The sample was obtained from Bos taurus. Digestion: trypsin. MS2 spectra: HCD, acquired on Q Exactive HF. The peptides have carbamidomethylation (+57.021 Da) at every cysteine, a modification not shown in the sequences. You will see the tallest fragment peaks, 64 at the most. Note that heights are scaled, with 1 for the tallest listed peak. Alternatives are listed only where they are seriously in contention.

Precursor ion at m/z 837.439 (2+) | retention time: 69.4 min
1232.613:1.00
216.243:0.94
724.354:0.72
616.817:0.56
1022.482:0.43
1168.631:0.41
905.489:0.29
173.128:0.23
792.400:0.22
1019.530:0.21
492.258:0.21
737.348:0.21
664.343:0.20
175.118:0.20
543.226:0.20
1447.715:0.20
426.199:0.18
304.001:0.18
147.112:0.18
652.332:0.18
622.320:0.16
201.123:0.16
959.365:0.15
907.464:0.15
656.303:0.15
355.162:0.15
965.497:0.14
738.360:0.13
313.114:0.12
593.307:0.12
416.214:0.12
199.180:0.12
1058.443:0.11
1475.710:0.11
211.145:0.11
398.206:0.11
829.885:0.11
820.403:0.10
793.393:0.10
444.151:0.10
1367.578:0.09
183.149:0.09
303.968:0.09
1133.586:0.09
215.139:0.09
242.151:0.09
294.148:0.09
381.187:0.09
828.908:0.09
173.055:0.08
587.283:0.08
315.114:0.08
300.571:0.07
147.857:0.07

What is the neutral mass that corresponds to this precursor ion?
In daltons, 1672.863, from (m/z − 1.00728) × 2.

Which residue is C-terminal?
Arginine, written R.

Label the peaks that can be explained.
m/z 724.354: y13²⁺
m/z 905.489: y8
m/z 792.400: y7
m/z 492.258: y4
m/z 664.343: y6
m/z 175.118: y1
m/z 543.226: internal-PGCEV
m/z 1447.715: y13
m/z 593.307: y5
m/z 199.180: a2
m/z 398.206: internal-QATP
m/z 1133.586: y10
m/z 315.114: internal-PGC

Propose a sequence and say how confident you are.
LIPGCEVIQATPYGR
P(correct): 99%
Likely co-fragmented peptide: SLDGAPIDAVDQSLM(ox)K (2+), giving y1 147.112, b2 201.123, y2 294.148, y5 622.320, y6 737.348, y9 1022.482, y14 1475.710